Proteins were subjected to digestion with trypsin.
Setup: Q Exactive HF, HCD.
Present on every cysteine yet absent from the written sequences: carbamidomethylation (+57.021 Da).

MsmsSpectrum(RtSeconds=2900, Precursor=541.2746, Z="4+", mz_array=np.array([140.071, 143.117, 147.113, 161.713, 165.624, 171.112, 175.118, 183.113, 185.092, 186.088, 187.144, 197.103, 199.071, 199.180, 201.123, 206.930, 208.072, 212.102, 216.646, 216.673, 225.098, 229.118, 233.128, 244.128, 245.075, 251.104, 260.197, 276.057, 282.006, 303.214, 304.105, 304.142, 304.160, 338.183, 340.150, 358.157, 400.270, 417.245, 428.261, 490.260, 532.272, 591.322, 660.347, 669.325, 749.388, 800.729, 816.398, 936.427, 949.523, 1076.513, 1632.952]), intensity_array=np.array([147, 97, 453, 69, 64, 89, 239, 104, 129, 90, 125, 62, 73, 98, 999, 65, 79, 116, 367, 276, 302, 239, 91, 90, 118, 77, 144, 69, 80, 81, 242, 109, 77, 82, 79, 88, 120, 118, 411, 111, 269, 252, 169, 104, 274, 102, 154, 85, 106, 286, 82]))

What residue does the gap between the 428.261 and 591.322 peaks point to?
The spacing of 163.061 matches tyrosine (Y), whose residue mass is 163.063.

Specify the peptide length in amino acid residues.
Residue count: 18.

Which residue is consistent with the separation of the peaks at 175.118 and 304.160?
The two peaks differ by 129.042; this matches glutamate (E), residue mass 129.043.

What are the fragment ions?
[(428.261, "b(4)"), (1076.513, "y(8)"), (749.388, "b(7)"), (532.272, "y(4)"), (591.322, "b(5)"), (175.118, "y(1)"), (660.347, "b(6)-H2O"), (816.398, "y(6)"), (417.245, "y(3)"), (669.325, "y(5)"), (358.157, "int(DLE)"), (338.183, "int(LSH)"), (340.150, "int(DLE-H2O)"), (304.160, "y(2)")]

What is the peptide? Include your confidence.
RISAYSALSHPYFHDLER
Certainty: very strong, 99%

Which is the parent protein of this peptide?
Cyclin-dependent kinase 4 (CDK6, E1BC36), residues 288 to 305.